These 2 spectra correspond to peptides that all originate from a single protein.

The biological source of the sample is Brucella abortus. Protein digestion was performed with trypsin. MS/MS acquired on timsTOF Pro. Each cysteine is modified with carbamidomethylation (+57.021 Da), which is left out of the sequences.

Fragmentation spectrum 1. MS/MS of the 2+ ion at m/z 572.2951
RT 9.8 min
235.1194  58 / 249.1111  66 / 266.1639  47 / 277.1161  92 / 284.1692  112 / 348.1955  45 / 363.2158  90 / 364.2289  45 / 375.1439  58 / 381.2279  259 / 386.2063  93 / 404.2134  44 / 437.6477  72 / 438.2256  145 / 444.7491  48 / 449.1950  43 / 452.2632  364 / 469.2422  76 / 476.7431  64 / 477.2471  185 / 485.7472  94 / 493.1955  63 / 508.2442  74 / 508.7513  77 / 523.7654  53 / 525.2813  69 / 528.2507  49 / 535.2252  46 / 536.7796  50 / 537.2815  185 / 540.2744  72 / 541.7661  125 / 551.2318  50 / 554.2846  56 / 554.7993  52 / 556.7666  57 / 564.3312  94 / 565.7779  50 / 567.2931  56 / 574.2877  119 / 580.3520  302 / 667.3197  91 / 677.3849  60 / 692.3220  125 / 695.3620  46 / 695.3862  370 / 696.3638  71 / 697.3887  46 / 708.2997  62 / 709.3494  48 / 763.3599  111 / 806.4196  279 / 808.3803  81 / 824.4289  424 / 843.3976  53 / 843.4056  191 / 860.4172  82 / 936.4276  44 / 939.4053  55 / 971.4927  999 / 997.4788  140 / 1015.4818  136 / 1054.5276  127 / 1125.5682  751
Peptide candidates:
* ATFEDKAPHK [99%]
Fragment ions:
| m/z | ion |
|---|---|
| 235.1194 | int PH |
| 266.1639 | y2-H2O |
| 277.1161 | int FE |
| 284.1692 | y2 |
| 348.1955 | y6++ |
| 363.2158 | y3-H2O |
| 381.2279 | y3 |
| 449.1950 | b4 |
| 452.2632 | y4 |
| 477.2471 | y8-H2O++ |
| 493.1955 | int TFED |
| 536.7796 | y9++ |
| 580.3520 | y5 |
| 677.3849 | y6-H2O |
| 692.3220 | b6 |
| 695.3862 | y6 |
| 763.3599 | b7 |
| 806.4196 | y7-H2O |
| 824.4289 | y7 |
| 843.3976 | b8-NH3 |
| 860.4172 | b8 |
| 971.4927 | y8 |
| 997.4788 | b9 |
| 1054.5276 | y9-H2O |

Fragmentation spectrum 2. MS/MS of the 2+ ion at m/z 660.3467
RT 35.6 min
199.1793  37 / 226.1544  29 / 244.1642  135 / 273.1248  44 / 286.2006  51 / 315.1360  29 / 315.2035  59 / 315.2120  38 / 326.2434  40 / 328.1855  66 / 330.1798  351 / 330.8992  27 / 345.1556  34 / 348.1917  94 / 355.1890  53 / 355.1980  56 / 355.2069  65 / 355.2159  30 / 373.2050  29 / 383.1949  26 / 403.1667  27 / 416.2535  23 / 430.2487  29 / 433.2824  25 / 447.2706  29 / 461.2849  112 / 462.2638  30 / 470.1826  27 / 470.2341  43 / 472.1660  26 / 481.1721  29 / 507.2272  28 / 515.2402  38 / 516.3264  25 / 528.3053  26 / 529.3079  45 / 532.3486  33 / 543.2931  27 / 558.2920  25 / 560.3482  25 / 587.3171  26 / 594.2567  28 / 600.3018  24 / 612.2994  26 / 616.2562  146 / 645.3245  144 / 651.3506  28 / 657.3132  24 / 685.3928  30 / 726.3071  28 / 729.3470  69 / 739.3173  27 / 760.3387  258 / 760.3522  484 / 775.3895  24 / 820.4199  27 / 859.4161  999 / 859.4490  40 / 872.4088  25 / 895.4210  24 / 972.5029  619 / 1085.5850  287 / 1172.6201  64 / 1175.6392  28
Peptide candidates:
* FSILVDSNAEPK [99%]
Fragment ions:
| m/z | ion |
|---|---|
| 226.1544 | y2-H2O |
| 244.1642 | y2 |
| 326.2434 | int ILV |
| 328.1855 | int LVD |
| 330.1798 | b3-H2O |
| 348.1917 | b3 |
| 355.1980 | y3-H2O |
| 373.2050 | y3 |
| 433.2824 | a4 |
| 461.2849 | b4 |
| 532.3486 | a5 |
| 543.2931 | y10++ |
| 558.2920 | y5 |
| 560.3482 | b5 |
| 645.3245 | y6 |
| 651.3506 | p-H2O++ |
| 760.3522 | y7 |
| 859.4161 | y8 |
| 972.5029 | y9 |
| 1085.5850 | y10 |
| 1172.6201 | y11 |

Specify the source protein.
Glucokinase (glk, P0CB37).

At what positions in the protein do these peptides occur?
FSILVDSNAEPK (27-38), ATFEDKAPHK (290-299).

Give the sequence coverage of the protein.
Coverage by residue: 22 of 343 (6%).